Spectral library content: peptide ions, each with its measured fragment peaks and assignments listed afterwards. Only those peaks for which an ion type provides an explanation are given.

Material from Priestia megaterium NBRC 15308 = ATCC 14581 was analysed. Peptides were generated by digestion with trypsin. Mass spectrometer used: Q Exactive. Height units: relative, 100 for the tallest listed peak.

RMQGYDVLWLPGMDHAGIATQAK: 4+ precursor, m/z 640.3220
200.1398 : 8% = y2-H2O
201.1234 : 7% = y2-NH3
218.1493 : 9% = y2
272.1758 : 9% = LW-CO internal
300.1701 : 6% = LW internal
329.1815 : 4% = y3-NH3
401.1494 : 17% = PGMD internal
447.2532 : 6% = y4
473.2225 : 6% = b4
518.2939 : 6% = y5
538.2108 : 6% = PGMDH internal
600.2998 : 4% = y12 2+
636.2921 : 3% = b5
688.3969 : 14% = y7
734.2929 : 4% = b6-NH3
751.3190 : 100% = b6
759.4319 : 16% = y8
850.3891 : 27% = b7
896.4974 : 12% = y9
935.4743 : 10% = a8
963.4761 : 22% = b8
964.4671 : 14% = b17 2+
1296.6356 : 40% = y13
How sure: 0.99